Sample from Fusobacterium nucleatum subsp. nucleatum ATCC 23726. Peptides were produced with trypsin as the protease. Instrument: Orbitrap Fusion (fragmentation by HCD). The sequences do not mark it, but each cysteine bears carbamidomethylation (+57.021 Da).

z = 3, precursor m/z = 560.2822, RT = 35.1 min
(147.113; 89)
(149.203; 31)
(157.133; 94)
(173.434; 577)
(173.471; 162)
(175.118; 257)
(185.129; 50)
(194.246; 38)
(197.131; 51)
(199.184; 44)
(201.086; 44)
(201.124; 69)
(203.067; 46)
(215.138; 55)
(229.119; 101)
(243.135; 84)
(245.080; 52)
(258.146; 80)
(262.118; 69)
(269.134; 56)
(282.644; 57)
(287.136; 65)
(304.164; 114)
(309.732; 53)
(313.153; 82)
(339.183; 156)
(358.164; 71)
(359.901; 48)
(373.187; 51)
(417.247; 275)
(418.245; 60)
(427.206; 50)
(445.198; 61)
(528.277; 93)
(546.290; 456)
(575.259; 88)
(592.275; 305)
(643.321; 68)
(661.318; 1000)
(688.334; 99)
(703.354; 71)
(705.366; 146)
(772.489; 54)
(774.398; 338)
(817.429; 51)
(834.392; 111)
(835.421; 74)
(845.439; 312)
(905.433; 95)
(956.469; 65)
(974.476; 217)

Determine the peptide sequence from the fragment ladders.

The 3+ precursor ion, m/z 560.2822, has neutral mass 1677.825 Da.

Here is the y series, read from the C-terminus and starting from water plus a proton (19.018):
y1 175.118: +156.100 = R
y2 304.164: +129.046 = E
y3 417.247: +113.083 = L/I
y4 546.290: +129.043 = E
y5 661.318: +115.028 = D
y6 774.398: +113.080 = L/I
y7 845.439: +71.041 = A
y8 974.476: +129.037 = E
Subtract the last y ion from the whole peptide (MH+): 704.36 = an unresolved gap

Reading the b ions from the N-terminus, with a proton (1.007) as the start:
b2 203.067: +202.060 = a gap, perhaps A + M, or D + S
b4 445.198: +242.131 = a gap, perhaps E + L/I, or K + N
b5 592.275: +147.077 = F
b6 705.366: +113.091 = L/I
b7 834.392: +129.026 = E
b8 905.433: +71.041 = A

Together the steps give [gap 202.060][gap 242.131]FLEALDELER, with each open stretch written as its mass. Each L may be isoleucine.

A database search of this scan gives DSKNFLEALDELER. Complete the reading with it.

DS weighs 202.059, for the gap of 202.060.
KN weighs 242.138, for the gap of 242.131.
Peptide mass: 1677.821 Da (calculated).

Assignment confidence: 99%
Explained peaks:
| m/z | ion |
|---|---|
| 175.118 | y1 |
| 304.164 | y2 |
| 417.247 | y3 |
| 546.290 | y4 |
| 661.318 | y5 |
| 774.398 | y6 |
| 845.439 | y7 |
| 974.476 | y8 |
| 203.067 | b2 |
| 445.198 | b4 |
| 592.275 | b5 |
| 705.366 | b6 |
| 834.392 | b7 |
| 905.433 | b8 |
| 688.334 | b12^2 |
| 287.136 | y2-17 |
| 528.277 | y4-18 |
| 956.469 | y8-18 |
| 313.153 | b3-18 |
| 157.133 | internal AL-28 |
| 185.129 | internal AL |
| 201.086 | internal EA |
| 201.124 | internal LD-28 |
| 215.138 | internal LE-28 |
| 229.119 | internal LD |
| 243.135 | internal LE |
| 262.118 | internal NF |
| 358.164 | internal LDE |